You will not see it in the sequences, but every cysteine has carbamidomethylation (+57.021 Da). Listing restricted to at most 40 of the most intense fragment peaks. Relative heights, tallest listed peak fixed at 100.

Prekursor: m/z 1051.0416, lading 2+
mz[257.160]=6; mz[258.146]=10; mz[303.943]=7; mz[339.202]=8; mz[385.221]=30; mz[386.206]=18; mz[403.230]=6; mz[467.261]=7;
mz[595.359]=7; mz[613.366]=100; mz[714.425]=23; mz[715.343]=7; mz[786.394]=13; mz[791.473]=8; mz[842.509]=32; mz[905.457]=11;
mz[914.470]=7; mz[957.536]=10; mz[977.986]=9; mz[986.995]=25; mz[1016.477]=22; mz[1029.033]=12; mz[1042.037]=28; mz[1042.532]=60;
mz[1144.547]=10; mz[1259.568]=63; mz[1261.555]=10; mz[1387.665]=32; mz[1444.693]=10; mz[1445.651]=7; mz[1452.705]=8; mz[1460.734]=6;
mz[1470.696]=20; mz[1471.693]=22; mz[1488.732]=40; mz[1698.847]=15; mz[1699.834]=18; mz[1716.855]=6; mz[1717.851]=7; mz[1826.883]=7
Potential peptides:
* IRDQMAATEQDKTPLQQK | 99%
PTMs: none
Chemical formula: C87H149N27O31S
Theoretical neutral mass: 2100.0634 Da
Intensity explained: 74%
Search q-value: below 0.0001
Protein match: Sarcoplasmic/endoplasmic reticulum calcium ATPase 1 (Atp2a1, Q8R429)
Protein positions: 235-252
Labelled peaks: 403.230 -> y3, 613.366 -> y5, 842.509 -> y7, 957.536 -> y8, 1716.855 -> y15, 385.221 -> b3, 786.394 -> b7, 1016.477 -> b9, 1144.547 -> b10, 1259.568 -> b11, 1387.665 -> b12, 1698.847 -> b15, 977.986 -> b17++, 257.160 -> y2-H2O, 258.146 -> y2-NH3, 386.206 -> y3-NH3, 1699.834 -> y15-NH3, 1470.696 -> b13-H2O, 1471.693 -> b13-NH3, 1042.037 -> parent-H2O++, 1042.532 -> parent-NH3++, 339.202 -> int(PLQ), 467.261 -> int(PLQQ), 1717.851 -> y15 isotope

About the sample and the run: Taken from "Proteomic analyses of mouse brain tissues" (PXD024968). The biological material was derived from Mus musculus. Proteolysis was carried out with trypsin. The spectra come from Q Exactive HF, and fragmentation was by HCD.